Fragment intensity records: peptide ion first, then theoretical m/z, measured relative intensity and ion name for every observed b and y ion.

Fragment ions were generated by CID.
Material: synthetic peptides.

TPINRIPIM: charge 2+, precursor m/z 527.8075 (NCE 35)
150.058 2 y(1)
199.108 6 b(2)
263.142 4 y(2)
291.672 1 b(5)^2
312.192 9 b(3)
348.214 3 b(6)^2
360.195 64 y(3)
396.740 43 b(7)^2
426.235 4 b(4)
428.757 12 y(7)^2
453.282 68 b(8)^2
473.279 9 y(4)
477.284 53 y(8)^2
582.336 10 b(5)
629.380 7 y(5)
695.420 100 b(6)
743.423 29 y(6)
792.473 1 b(7)
856.507 20 y(7)
905.557 15 b(8)
953.560 2 y(8)

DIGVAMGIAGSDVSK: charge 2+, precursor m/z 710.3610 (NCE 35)
229.118 5 b(2)
234.145 5 y(2)
286.140 14 b(3)
333.213 3 y(3)
385.208 18 b(4)
417.222 2 y(9)^2
448.240 14 y(4)
456.245 22 b(5)
482.742 2 y(10)^2
518.261 3 y(11)^2
535.272 19 y(5)
567.795 3 y(12)^2
587.286 41 b(6)
592.294 100 y(6)
596.306 23 y(13)^2
644.307 17 b(7)
652.848 5 y(14)^2
663.331 83 y(7)
757.391 51 b(8)
776.415 26 y(8)
828.428 72 b(9)
833.436 91 y(9)
885.450 16 b(10)
964.477 54 y(10)
972.482 14 b(11)
1035.514 91 y(11)
1087.509 5 b(12)
1134.582 4 y(12)
1186.577 18 b(13)
1191.604 16 y(13)
1273.609 9 b(14)

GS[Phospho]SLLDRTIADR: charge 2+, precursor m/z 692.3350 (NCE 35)
290.146 5 y(2)
312.059 4 b(3)
361.183 16 y(3)
366.212 42 y(6)^2
423.725 10 y(7)^2
474.267 8 y(4)
480.267 21 y(8)^2
536.809 100 y(9)^2
538.227 5 b(5)
575.315 13 y(5)
580.325 1 y(10)^2
653.254 15 b(6)
663.824 72 y(11)^2
731.416 36 y(6)
809.355 4 b(7)
846.443 2 y(7)
910.403 2 b(8)
959.527 3 y(8)
1023.487 8 b(9)
1094.524 6 b(10)
1209.551 27 b(11)

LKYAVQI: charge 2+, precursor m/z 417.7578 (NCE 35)
132.102 22 y(1)
242.186 68 b(2)
260.160 30 y(2)
288.181 2 b(5)^2
352.211 56 b(6)^2
359.229 29 y(3)
361.216 2 y(6)^2
405.250 4 b(3)
430.266 1 y(4)
476.287 24 b(4)
575.355 58 b(5)
593.329 66 y(5)
703.414 100 b(6)
721.424 9 y(6)